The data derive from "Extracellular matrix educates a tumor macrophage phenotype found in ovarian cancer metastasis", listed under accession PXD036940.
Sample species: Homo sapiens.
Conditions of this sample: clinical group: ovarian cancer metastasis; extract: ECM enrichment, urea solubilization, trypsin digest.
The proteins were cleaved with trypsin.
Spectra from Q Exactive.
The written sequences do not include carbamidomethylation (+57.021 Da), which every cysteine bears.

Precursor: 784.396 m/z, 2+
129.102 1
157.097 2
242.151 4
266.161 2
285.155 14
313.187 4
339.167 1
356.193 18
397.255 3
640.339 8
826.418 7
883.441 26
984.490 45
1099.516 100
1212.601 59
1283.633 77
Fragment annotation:
y3 397.26
y5 640.34
y6 826.42
y7 883.44
y8 984.49
y9 1099.52
y10 1212.60
y11 1283.63
b1 157.10
b2 285.16
b3 356.19
y2-18 266.16
b3-17 339.17
a1 129.10
QAL internal 313.19
Candidates, best first:
#1 (+43.01)-LQALDTGWNELHK | 80%
Precursor neutral mass: 1566.777 Da